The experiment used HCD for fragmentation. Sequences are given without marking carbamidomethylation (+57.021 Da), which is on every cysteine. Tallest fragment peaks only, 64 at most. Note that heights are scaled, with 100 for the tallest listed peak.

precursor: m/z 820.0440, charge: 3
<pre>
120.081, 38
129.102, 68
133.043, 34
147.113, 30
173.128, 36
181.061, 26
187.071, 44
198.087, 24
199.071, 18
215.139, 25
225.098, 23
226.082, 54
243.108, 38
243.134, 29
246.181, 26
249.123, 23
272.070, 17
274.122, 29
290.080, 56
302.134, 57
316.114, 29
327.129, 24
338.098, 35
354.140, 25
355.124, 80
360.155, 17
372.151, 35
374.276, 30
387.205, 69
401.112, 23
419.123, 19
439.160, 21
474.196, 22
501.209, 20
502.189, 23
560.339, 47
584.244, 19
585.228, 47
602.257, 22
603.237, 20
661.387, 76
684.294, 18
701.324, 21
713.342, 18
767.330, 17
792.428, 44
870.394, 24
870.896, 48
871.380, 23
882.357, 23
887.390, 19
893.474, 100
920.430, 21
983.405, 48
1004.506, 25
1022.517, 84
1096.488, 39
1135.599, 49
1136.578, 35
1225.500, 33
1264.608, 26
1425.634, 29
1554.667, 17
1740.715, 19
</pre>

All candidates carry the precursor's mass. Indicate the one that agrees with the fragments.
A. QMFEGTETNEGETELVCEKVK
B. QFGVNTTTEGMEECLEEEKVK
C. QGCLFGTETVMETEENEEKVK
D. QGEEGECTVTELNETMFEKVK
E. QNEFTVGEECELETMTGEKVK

Choice E (QNEFTVGEECELETMTGEKVK). The b and y ions that match come to 3 for A, 3 for B, 4 for C, 3 for D and 12 for E.

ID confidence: 0.99
Peaks accounted for: y8 = 893.474 | y9 = 1022.517 | b3-NH3 = 355.124 | y6 = 661.387 | y1-H2O = 129.102 | int(EC) = 290.080 | b2-NH3 = 226.082 | y10 = 1135.599 | y15^2 13C = 870.896 | y5 = 560.339 | int(GE) = 187.071 | y7 = 792.428 | immonium F = 120.081 | b2 = 243.108 | b3 = 372.151 | immonium C(cam) = 133.043 | y3 = 374.276 | y1 = 147.113 | int(EL) = 243.134 | int(GEE) = 316.114 | y2 = 246.181 | y9-H2O = 1004.506 | int(EL-CO) = 215.139 | b3-H2O = 354.140 | y15^2 = 870.394 | b2-H2O = 225.098 | int(FT) = 249.123 | b4-NH3 = 502.189 | int(EEC-H2O) = 401.112 | b5-H2O = 602.257 | b6-H2O = 701.324 | b5-NH3 = 603.237 | b4-H2O = 501.209 | int(EEC) = 419.123 | b8-H2O = 887.390 | int(EC-H2O) = 272.070